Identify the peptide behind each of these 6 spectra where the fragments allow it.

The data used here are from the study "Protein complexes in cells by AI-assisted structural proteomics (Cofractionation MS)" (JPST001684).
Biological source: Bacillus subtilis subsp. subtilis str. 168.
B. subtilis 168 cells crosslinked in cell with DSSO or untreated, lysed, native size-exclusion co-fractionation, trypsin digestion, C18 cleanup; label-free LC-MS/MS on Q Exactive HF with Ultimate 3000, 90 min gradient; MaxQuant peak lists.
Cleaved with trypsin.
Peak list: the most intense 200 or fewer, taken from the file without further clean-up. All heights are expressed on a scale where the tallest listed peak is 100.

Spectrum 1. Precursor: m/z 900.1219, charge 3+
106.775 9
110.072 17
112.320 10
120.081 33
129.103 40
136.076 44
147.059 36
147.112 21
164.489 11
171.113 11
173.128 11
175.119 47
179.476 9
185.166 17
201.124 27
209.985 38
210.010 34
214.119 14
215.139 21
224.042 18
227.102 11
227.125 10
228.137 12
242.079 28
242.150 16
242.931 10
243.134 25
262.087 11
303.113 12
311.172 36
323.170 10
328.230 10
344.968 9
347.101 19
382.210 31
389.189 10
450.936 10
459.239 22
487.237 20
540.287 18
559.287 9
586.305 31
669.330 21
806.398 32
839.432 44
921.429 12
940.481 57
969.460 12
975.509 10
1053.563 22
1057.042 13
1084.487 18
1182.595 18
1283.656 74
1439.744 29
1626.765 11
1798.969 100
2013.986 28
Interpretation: AGAC[+71.0371]LVVAGLM[+15.9949]ADGVTEITGLEHIDR
Reliability: 90%
Assignments: 1283.656 -> y_11; 940.481 -> y_8; 175.119 -> y_1; 839.432 -> y_7; 586.305 -> b_6; 1439.744 -> y_13; 2013.986 -> y_19; 459.239 -> a_5; 1053.563 -> y_9; 669.330 -> y_5; 487.237 -> b_5; 1182.595 -> y_10; 540.287 -> y_4; 110.072 -> imm(H); 242.150 -> internal AGL; 1057.042 -> y_20^2; 303.113 -> internal GAC[+71.0371]

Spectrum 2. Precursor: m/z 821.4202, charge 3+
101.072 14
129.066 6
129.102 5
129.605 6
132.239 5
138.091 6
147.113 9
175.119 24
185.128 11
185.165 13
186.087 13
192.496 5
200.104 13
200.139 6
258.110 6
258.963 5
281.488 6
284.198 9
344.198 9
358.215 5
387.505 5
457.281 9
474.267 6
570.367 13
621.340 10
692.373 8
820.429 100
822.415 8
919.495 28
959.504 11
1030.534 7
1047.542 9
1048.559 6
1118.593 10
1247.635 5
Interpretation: IPFVISC[+71.0371]QGQEAAQVGAAFALDR
Reliability: 90%
Assignments: 919.495 -> y_9; 175.119 -> y_1; 101.072 -> imm(Q); 570.367 -> b_5; 200.104 -> internal AQ; 186.087 -> internal QG; 185.128 -> internal AL; 959.504 -> b_8; 621.340 -> y_5; 1118.593 -> y_11; 457.281 -> b_4; 344.198 -> internal PFV; 692.373 -> y_6; 1030.534 -> y_10-NH3; 474.267 -> y_4; 258.110 -> internal QE; 129.066 -> internal GA; 358.215 -> b_3

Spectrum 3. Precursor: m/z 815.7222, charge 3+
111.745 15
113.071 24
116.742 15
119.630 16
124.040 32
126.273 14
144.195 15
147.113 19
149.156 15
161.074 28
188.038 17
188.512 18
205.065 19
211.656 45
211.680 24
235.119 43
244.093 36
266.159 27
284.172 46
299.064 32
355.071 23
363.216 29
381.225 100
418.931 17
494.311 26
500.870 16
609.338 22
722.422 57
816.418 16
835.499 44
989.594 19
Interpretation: GM[+15.9949]MTTVHSYTNDQQILDLPHK
Reliability: 85%
Could also be: something unlisted (prob. 15%)
Assignments: 381.225 -> y_3; 722.422 -> y_6; 284.172 -> y_2; 835.499 -> y_7; 363.216 -> y_3-H2O; 494.311 -> y_4; 609.338 -> y_5; 205.065 -> b_2; 147.113 -> y_1

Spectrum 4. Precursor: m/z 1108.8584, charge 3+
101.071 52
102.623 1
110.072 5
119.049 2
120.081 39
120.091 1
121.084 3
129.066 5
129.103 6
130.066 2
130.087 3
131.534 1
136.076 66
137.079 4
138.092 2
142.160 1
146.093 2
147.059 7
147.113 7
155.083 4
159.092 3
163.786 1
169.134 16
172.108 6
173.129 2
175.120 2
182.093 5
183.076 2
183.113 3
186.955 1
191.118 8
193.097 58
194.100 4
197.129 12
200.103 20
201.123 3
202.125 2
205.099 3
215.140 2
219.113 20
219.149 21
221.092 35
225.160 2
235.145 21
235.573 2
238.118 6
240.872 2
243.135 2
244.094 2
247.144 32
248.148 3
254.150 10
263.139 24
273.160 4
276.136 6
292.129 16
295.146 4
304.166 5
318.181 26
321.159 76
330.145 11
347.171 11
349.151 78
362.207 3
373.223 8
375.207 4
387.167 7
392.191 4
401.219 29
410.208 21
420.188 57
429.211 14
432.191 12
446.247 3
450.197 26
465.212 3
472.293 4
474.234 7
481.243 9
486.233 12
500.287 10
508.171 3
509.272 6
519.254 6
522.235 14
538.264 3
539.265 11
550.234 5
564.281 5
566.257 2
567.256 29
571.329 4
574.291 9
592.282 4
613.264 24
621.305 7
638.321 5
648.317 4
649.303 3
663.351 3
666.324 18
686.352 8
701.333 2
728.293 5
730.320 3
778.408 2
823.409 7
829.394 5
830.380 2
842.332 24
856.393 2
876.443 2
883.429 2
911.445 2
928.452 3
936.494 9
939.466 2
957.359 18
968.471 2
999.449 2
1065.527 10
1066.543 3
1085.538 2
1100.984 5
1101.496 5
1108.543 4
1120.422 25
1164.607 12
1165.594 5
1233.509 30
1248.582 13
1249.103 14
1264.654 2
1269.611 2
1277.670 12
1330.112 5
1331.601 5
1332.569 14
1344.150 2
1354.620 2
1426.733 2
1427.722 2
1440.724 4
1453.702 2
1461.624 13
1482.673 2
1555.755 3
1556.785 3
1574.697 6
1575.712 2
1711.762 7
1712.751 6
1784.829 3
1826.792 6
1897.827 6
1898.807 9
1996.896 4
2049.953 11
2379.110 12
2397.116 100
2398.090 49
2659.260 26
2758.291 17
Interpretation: GYQAFVYVPVGFVADHLEVLYDNDYEC[+71.0371]K
Reliability: 90%
Assignments: 2397.116 -> y_20; 349.151 -> b_3; 321.159 -> y_2; 136.076 -> imm(Y); 193.097 -> a_2; 420.188 -> b_4; 101.071 -> imm(Q); 120.081 -> imm(F); 221.092 -> b_2; 247.144 -> internal FV; 1233.509 -> y_9; 401.219 -> internal PVGF; 567.256 -> b_5; 318.181 -> internal AFV; 450.197 -> y_3; 2659.260 -> y_22; 1120.422 -> y_8; 263.139 -> internal VY; 613.264 -> y_4; 842.332 -> y_6; 219.149 -> internal FV-CO; 410.208 -> internal FVY; 235.145 -> internal VY-CO; 200.103 -> internal QA; 219.113 -> internal AF; 957.359 -> y_7; 666.324 -> b_6; 2758.291 -> y_23; 292.129 -> internal YQ; 169.134 -> internal VP-CO; 1332.569 -> y_10; 1461.624 -> y_11; 1248.582 -> y_21^2; 432.191 -> y_3-H2O; 2379.110 -> y_20-H2O; 197.129 -> internal VP; 347.171 -> internal QAF; 539.265 -> a_5; 500.287 -> internal PVGFV; 254.150 -> internal PVG; 481.243 -> internal AFVY; 191.118 -> internal AF-CO; 147.113 -> y_1; 1711.762 -> y_13; 509.272 -> internal FVYV; 172.108 -> internal QA-CO; 1826.792 -> y_14; 1897.827 -> y_15; 1712.751 -> y_13 M+1; 1574.697 -> y_12; 129.103 -> y_1-H2O; 110.072 -> imm(H); 1101.496 -> y_18^2 M+1; 304.166 -> internal VGF; 829.394 -> b_7; 1100.984 -> y_18^2; 1330.112 -> y_22^2; 728.293 -> y_5; 550.234 -> b_5-NH3; 194.100 -> a_2 M+1; 392.191 -> a_4; 137.079 -> imm(Y) M+1; 648.317 -> b_6-H2O; 1996.896 -> y_16; 508.171 -> internal YDND; 130.087 -> y_1-NH3; 649.303 -> b_6-NH3; 248.148 -> internal FV M+1; 362.207 -> internal VYV; 121.084 -> imm(F) M+1; 205.099 -> internal GF; 928.452 -> b_8; 1427.722 -> b_13; 1575.712 -> y_12 M+1; 243.135 -> internal LE; 856.393 -> y_13^2; 215.140 -> internal LE-CO

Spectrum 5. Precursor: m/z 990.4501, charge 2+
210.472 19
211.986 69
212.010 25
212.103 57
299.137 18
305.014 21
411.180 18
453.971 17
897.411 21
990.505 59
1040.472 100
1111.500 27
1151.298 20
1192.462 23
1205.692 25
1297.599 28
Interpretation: GNPNSGGVWAPC[+71.0371]LSYSDGK
Reliability: 60%
Could also be: something unlisted (prob. 40%)
Assignments: 1040.472 -> y_9; 1297.599 -> y_11; 1111.500 -> y_10; 299.137 -> internal PNS

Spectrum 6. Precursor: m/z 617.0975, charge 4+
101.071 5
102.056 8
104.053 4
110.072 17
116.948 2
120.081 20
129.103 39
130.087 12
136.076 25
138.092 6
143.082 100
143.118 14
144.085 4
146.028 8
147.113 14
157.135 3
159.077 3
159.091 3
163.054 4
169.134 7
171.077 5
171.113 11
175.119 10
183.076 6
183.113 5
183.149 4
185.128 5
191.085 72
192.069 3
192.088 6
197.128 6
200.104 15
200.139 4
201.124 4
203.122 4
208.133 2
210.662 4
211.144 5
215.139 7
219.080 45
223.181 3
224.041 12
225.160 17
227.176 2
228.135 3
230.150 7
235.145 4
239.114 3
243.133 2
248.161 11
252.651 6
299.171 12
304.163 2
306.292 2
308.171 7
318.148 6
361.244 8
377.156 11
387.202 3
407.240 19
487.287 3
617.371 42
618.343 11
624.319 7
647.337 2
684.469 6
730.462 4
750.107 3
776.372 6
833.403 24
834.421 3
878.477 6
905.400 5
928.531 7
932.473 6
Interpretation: SMVAQVEHTIVITKDEPIILTK
Reliability: 90%
Assignments: 191.085 -> a_2; 219.080 -> b_2; 129.103 -> y_1-H2O; 110.072 -> imm(H); 147.113 -> y_1; 299.171 -> internal VAQ; 130.087 -> y_1-NH3; 248.161 -> y_2; 102.056 -> imm(E); 361.244 -> y_3; 230.150 -> y_2-H2O; 928.531 -> y_8; 318.148 -> b_3; 192.088 -> a_2 M+1; 684.469 -> y_6; 101.071 -> imm(Q); 104.053 -> imm(M)